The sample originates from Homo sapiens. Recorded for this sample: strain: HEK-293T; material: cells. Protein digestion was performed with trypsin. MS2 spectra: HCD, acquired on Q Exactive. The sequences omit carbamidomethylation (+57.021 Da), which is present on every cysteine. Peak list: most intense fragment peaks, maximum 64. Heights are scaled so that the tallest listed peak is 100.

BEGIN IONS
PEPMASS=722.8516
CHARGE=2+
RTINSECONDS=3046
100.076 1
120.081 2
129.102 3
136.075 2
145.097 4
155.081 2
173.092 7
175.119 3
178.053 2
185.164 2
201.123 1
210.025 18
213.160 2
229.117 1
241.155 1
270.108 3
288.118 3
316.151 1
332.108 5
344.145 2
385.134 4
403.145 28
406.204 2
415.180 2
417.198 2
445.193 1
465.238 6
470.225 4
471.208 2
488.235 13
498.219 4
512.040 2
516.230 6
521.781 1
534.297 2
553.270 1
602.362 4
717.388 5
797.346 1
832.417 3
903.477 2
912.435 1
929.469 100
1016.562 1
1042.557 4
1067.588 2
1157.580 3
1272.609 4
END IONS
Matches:
- ATDDIPDDLNSIR [0.99]
Modifications: none
Molecular formula: C59H97N17O25
Calculated monoisotopic mass: 1443.6842 Da
Bonds covered: 8 of 12
Protein: Double-stranded RNA-specific adenosine deaminase (ADAR, P55265)
Location: 455-467
Species: Homo sapiens
Peptide ends: one end was not made by the enzyme
Fragment assignments:
a2: 145.097
b2-H2O: 155.081
b2: 173.092
y1: 175.119
int SI: 201.123
int DI: 229.117
b3-H2O: 270.108
b3: 288.118
int TDD: 332.108
int DDI: 344.145
b4-H2O: 385.134
b4: 403.145
int TDDI: 445.193
y8++: 465.238
a5: 488.235
b5-H2O: 498.219
b5: 516.230
y9++: 521.781
y5: 602.362
y6: 717.388
y7: 832.417
y8-NH3: 912.435
y8: 929.469
y9: 1042.557
y10: 1157.580
y11: 1272.609